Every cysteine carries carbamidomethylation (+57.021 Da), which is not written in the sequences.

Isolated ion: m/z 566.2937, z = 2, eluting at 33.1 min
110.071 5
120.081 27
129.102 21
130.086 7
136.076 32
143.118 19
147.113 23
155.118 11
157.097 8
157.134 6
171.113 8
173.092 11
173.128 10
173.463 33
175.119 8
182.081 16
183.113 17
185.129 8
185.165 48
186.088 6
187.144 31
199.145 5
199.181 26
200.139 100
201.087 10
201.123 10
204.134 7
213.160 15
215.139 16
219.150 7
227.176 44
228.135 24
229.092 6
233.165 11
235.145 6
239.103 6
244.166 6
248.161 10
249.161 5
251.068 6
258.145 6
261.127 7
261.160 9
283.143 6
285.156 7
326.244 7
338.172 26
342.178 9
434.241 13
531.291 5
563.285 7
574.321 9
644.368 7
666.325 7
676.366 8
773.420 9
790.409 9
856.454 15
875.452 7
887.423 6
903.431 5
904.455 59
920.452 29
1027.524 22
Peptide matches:
- NINNLEWTK (99%)
Modifications: none; Theoretical neutral mass: 1130.5720 Da; Precursor error: +0.7 ppm; Share of listed intensity explained: 30%; Measured neutral mass: 1130.573 Da; Specificity: one end was not made by the enzyme
Annotated peaks:
147.11	y(1)+
248.16	y(2)+
434.24	y(3)+
563.29	y(4)+
676.37	y(5)+
790.41	y(6)+
904.46	y(7)+
228.14	b(2)+
342.18	b(3)+
129.10	y(1)-H2O+
130.09	y(1)-NH3+
887.42	y(7)-NH3+
200.14	a(2)+

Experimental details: Digestion enzyme: trypsin. Note that the data were acquired on Orbitrap Fusion with HCD fragmentation.